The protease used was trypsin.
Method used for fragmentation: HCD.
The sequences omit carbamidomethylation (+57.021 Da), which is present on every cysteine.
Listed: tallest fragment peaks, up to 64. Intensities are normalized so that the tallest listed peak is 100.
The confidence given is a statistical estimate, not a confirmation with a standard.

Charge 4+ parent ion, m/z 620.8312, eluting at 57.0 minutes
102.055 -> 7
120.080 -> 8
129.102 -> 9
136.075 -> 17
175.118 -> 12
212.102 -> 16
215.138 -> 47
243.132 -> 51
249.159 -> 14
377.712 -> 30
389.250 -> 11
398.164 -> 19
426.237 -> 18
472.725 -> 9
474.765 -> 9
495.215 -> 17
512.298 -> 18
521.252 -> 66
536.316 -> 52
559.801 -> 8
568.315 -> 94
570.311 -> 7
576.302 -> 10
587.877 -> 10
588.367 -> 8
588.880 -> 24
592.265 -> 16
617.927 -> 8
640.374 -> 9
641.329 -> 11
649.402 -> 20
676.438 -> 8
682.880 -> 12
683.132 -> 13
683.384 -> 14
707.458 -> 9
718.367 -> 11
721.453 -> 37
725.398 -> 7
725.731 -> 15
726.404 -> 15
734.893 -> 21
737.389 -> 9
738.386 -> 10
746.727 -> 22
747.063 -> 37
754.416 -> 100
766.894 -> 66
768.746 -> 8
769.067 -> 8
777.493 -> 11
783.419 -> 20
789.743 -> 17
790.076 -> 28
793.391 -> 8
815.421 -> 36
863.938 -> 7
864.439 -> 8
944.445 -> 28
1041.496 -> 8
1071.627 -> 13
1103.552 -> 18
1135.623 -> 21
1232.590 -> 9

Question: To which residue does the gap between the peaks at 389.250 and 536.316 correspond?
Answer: The distance between the peaks is 147.066, which fits the residue mass of phenylalanine (F), 147.068.

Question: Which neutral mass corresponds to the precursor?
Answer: The m/z less the proton mass (1.00728), all multiplied by 4, is 2479.296 Da.

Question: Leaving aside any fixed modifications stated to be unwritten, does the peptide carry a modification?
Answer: Yes. Modification entry: oxidation on M15.

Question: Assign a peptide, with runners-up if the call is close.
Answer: {"IELQRNPPPNADPNM(ox)KLFTIR": "secure"}

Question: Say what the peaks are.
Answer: 102.055 is imm E; 120.080 is imm F; 175.118 is y1; 212.102 is int(NP); 215.138 is a2; 243.132 is b2; 377.712 is b6²⁺; 389.250 is y3; 398.164 is int(PNAD); 426.237 is b7²⁺; 474.765 is b8²⁺; 495.215 is int(PPNAD); 536.316 is y4; 559.801 is y9-NH3²⁺; 568.315 is y9²⁺; 576.302 is y15³⁺; 592.265 is int(PPPNAD); 640.374 is b5; 649.402 is y5; 718.367 is y12²⁺; 734.893 is y13-CH4SO²⁺; 737.389 is b6-NH3; 746.727 is y19³⁺; 747.063 is y19³⁺ M+1; 754.416 is b6; 766.894 is y13²⁺; 777.493 is y6; 783.419 is y14-CH4SO²⁺; 789.743 is y20³⁺; 790.076 is y20³⁺ M+1; 815.421 is y14²⁺; 863.938 is y15²⁺; 864.439 is y15²⁺ M+1; 1071.627 is y9-CH4SO; 1135.623 is y9

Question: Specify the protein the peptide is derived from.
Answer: Far upstream element-binding protein 1 (FUBP1, Q96AE4), residues 410 to 430.

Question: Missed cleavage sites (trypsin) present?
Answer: 2, located after R5 and K16.

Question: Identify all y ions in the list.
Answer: y1, y3, y4, y5, y6, y9, y12, y13, y14, y15, y19 and y20.